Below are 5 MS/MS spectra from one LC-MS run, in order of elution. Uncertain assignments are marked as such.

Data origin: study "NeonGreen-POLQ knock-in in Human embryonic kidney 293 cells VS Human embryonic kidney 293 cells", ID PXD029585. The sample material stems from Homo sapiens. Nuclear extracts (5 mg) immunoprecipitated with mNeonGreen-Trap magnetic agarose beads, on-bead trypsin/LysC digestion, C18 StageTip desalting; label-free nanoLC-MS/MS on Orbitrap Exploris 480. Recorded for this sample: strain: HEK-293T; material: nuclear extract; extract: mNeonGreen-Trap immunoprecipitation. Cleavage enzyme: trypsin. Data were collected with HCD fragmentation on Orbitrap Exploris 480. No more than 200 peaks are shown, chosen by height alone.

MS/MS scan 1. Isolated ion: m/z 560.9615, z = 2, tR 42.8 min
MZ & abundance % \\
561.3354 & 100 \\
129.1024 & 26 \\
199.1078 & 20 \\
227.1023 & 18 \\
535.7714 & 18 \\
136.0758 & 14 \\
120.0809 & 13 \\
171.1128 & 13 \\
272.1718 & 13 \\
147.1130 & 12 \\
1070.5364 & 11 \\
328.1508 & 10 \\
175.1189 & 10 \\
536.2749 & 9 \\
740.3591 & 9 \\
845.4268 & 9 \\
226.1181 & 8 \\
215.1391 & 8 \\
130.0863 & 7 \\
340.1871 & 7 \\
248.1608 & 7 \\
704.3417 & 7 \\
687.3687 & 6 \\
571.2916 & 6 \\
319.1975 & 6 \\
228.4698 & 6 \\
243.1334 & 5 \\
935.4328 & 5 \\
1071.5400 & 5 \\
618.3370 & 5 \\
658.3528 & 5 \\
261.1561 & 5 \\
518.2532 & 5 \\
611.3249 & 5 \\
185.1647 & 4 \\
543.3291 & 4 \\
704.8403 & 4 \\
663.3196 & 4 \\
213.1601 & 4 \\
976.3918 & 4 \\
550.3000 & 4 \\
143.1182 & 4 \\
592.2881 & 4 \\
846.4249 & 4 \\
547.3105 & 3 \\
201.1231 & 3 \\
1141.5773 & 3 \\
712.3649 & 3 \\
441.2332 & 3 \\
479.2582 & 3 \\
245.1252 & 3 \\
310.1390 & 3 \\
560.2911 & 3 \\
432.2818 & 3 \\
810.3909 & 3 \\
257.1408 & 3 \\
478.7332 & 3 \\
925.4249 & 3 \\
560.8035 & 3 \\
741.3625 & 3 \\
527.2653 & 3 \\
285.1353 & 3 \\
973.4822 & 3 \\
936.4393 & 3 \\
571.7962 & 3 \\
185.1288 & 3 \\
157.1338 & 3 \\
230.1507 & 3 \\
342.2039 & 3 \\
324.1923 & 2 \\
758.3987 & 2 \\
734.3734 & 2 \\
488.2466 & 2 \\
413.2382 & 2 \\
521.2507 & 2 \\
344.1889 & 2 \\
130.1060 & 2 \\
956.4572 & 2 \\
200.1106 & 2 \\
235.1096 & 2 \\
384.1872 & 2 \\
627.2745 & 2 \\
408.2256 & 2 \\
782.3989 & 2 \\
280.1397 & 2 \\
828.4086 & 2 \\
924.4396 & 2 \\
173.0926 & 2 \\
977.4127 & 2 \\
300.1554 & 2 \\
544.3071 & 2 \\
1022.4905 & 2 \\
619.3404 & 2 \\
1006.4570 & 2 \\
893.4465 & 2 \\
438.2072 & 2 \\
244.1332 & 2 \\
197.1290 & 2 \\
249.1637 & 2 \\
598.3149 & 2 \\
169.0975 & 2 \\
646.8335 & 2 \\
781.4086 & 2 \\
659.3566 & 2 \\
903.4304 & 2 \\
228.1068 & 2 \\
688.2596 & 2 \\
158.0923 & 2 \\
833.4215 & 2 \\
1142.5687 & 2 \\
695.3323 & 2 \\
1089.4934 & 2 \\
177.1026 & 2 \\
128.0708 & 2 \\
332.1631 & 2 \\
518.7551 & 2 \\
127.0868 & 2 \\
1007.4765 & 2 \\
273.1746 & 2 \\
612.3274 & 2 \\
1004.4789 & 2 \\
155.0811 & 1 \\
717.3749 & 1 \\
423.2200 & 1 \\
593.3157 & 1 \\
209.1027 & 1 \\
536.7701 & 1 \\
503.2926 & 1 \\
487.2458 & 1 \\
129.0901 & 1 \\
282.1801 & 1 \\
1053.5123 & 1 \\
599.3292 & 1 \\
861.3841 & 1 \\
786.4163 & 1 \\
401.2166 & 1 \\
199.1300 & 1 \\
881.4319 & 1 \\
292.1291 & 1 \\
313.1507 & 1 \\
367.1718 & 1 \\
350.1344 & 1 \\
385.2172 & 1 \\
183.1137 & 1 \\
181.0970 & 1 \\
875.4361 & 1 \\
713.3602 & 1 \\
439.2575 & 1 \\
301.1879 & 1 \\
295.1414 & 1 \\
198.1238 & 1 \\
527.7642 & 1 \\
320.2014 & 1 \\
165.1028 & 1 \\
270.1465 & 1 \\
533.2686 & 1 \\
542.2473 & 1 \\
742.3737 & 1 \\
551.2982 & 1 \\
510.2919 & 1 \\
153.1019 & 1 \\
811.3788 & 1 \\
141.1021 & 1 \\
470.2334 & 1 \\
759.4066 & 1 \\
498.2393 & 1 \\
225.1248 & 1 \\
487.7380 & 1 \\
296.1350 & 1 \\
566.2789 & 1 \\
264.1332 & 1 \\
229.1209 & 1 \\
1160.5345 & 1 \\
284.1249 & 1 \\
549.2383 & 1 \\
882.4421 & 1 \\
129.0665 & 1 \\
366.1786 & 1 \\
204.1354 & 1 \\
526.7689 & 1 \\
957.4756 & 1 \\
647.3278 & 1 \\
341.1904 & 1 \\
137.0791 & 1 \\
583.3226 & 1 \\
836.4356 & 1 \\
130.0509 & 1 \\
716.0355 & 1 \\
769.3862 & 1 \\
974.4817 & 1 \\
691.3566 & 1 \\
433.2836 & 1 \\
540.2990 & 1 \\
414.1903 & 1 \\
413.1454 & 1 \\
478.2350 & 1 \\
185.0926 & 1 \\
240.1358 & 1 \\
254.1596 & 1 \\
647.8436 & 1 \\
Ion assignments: -
What it could be: no peptide assigned
Part of the spectrum fits: TPEIVAPQSAHAAFNK/3 at m/z 560.96, with y1 147.1130, b2 199.1078, y2 261.1561, b3 328.1508, y3 408.2256, b4 441.2332, y4 479.2582, b5 540.2990, y5 550.3000, y7 758.3987, y8 845.4268, y9 973.4822, y10 1070.5364, y11 1141.5773

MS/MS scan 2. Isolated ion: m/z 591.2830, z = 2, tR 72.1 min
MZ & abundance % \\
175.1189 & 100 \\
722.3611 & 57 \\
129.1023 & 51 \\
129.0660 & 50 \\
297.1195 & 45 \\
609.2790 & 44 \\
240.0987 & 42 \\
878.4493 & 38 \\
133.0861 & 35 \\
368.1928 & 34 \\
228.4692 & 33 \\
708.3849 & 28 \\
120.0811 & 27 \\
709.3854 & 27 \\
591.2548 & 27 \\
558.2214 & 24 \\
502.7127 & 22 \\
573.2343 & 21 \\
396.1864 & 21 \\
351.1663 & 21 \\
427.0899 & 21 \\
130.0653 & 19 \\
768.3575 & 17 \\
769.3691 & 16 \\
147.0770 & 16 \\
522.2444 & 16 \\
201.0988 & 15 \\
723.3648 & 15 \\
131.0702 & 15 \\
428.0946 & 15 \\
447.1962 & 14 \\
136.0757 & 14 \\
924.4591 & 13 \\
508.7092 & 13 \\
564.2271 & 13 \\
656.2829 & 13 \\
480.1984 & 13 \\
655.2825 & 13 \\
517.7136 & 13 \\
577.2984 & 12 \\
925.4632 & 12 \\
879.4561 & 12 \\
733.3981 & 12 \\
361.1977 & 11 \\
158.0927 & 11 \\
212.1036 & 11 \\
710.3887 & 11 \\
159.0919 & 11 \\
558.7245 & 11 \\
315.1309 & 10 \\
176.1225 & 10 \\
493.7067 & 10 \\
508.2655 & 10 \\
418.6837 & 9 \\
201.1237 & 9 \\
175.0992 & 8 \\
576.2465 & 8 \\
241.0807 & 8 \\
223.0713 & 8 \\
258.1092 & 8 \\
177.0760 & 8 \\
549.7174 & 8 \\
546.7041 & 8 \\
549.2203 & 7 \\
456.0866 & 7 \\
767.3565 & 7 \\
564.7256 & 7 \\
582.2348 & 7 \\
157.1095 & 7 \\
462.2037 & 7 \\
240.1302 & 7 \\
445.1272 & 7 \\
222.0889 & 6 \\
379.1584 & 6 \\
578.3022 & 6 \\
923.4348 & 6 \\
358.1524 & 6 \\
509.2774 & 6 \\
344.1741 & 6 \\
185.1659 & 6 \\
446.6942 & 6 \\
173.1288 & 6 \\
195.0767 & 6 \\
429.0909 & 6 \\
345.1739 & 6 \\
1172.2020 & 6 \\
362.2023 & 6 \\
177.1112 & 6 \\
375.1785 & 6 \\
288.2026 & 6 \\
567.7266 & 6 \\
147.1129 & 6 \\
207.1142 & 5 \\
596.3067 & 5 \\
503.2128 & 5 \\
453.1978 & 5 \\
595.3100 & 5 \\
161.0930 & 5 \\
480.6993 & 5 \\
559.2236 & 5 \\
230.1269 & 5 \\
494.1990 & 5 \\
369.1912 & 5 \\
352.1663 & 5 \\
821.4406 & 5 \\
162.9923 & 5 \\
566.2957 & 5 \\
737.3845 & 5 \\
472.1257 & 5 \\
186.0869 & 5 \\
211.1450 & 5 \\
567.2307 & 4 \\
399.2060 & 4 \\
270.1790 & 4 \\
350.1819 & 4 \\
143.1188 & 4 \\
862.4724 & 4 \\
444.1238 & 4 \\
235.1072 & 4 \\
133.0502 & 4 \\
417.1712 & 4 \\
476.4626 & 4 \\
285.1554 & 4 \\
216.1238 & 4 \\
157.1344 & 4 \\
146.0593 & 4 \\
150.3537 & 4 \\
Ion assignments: -
What it could be: unidentified

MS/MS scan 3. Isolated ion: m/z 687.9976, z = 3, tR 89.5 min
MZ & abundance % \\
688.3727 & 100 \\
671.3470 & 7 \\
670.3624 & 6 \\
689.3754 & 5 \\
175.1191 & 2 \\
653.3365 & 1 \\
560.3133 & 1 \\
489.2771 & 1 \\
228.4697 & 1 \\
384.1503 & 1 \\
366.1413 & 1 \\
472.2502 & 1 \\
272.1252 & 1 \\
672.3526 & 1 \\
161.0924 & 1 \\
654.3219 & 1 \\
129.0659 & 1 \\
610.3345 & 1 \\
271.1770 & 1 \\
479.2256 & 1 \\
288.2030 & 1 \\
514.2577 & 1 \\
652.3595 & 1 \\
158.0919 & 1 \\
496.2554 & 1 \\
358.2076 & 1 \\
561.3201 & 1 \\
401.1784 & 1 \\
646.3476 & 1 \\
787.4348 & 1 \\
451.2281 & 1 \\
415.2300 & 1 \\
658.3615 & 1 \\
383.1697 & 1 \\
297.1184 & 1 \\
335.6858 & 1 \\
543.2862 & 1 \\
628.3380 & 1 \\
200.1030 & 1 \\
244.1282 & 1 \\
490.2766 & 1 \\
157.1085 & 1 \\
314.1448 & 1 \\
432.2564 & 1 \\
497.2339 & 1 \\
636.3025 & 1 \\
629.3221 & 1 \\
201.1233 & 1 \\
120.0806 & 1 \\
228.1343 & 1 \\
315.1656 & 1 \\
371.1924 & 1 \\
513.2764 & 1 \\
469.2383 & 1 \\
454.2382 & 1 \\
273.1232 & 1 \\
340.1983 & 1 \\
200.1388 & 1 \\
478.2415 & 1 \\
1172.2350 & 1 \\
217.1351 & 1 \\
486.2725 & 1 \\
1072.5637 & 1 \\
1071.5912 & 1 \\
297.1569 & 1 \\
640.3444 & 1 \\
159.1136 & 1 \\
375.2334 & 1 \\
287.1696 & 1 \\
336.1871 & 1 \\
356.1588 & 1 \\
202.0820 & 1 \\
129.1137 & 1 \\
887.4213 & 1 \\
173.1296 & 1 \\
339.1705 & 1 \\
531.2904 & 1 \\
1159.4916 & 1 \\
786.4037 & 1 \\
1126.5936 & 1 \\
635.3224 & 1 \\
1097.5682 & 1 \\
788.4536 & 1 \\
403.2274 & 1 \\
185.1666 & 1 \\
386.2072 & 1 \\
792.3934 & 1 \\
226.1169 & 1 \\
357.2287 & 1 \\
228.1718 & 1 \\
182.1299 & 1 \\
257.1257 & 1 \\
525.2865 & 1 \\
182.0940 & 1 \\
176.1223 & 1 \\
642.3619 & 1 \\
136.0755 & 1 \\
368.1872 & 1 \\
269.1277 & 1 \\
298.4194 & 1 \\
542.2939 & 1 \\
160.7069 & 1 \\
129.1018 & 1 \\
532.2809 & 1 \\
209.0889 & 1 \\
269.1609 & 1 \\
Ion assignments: -
What it could be: no peptide assigned

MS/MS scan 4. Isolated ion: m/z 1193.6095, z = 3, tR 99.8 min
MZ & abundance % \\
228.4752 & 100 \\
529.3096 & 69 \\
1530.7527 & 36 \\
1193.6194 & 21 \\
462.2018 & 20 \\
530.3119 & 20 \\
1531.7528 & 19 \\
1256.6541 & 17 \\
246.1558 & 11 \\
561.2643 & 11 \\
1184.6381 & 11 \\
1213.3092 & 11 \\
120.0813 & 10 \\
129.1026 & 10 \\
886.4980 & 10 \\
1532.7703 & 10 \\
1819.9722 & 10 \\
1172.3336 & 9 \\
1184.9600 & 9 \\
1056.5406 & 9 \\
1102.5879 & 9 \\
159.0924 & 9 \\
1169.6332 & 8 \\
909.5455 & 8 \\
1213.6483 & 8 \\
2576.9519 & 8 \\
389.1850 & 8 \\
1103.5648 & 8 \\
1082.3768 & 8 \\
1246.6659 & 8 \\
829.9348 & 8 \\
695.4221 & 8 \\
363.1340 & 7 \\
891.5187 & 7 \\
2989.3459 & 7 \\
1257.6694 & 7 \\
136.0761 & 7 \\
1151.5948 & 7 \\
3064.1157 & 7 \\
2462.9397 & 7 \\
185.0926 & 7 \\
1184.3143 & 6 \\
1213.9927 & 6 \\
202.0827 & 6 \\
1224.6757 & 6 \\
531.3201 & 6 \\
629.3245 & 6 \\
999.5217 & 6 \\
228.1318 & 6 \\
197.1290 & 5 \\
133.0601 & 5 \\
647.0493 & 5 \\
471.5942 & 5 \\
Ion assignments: -
What it could be: unassigned

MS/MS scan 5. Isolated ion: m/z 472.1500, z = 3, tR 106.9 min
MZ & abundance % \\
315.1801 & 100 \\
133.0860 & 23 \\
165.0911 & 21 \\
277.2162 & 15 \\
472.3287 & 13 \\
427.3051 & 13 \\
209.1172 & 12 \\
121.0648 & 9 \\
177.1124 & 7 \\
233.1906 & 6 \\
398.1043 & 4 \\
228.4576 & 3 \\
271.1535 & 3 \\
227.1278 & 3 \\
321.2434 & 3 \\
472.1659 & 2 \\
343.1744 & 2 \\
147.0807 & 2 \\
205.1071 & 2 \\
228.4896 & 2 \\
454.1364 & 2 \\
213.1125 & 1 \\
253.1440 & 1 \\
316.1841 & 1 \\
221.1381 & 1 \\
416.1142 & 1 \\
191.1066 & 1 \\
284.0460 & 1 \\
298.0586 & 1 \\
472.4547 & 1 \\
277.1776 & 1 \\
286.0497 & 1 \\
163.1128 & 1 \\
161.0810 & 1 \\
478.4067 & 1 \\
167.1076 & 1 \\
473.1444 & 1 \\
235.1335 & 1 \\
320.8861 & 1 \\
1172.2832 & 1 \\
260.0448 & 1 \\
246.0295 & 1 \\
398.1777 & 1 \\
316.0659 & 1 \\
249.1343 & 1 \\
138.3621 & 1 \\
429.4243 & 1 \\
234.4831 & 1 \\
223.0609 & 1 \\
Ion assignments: -
What it could be: not identified